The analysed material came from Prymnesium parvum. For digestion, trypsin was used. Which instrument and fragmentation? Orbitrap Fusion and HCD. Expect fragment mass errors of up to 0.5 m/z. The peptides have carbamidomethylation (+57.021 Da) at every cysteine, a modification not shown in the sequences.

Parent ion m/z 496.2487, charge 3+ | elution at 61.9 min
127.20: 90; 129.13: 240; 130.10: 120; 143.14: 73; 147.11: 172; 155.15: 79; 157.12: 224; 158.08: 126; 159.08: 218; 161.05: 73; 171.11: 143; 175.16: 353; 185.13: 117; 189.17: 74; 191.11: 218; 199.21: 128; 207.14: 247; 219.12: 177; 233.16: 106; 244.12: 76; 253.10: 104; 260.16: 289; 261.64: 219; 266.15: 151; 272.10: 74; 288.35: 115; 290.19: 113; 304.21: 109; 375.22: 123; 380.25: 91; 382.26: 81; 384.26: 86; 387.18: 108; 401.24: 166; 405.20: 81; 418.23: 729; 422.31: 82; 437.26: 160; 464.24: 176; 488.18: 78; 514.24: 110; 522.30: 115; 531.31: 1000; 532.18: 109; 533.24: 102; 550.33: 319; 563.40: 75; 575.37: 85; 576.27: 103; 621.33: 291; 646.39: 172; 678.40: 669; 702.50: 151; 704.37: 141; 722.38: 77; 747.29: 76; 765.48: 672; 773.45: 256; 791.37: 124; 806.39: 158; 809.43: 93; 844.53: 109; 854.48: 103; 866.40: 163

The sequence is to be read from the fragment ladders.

Precursor m/z = 496.2487, charge = 3+, neutral mass = 1485.724 Da.

The y series goes from the C-terminus, and its starting value is water plus a proton (19.018):
y1 175.16: +156.14 = R
y2 304.21: +129.05 = E
y3 418.23: +114.02 = N
y4 531.31: +113.08 = L/I
y5 678.40: +147.09 = F
y6 765.48: +87.08 = S
y7 866.40: +100.92 = T
Delta (MH+ - last y): 620.33 = a stretch that the mass alone does not identify

With a proton (1.007) as the starting point, the b ladder from the N-terminus reads:
b 129.13: +128.12 = a mass that would fit K/Q, or A + G
b 266.15: +137.02 = H
b 380.25: +114.10 = N
b 437.26: +57.01 = G
b 550.33: +113.07 = L/I
b 621.33: +71.00 = A
b 722.38: +101.05 = T
b 809.43: +87.05 = S

Result: [128.12 Da]HNGLATSFLNER, incomplete where a mass is shown. L is written for L/I.

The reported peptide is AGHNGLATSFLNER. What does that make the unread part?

The gap of 128.12 is AG, calculated 128.059.
Its calculated mass is 1485.732 Da, and the precursor gives 1485.724.

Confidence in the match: confident, 99%
Identified fragments: 175.16 (y1) | 304.21 (y2) | 418.23 (y3) | 531.31 (y4) | 678.40 (y5) | 765.48 (y6) | 866.40 (y7) | 129.13 (b2) | 266.15 (b3) | 380.25 (b4) | 437.26 (b5) | 219.12 (b5^2) | 550.33 (b6) | 621.33 (b7) | 722.38 (b8) | 809.43 (b9) | 405.20 (b9^2) | 157.12 (y1-H2O) | 401.24 (y3-NH3) | 747.29 (y6-H2O) | 704.37 (b8-H2O) | 791.37 (b9-H2O) | 522.30 (a6) | 532.18 (y4 isotope)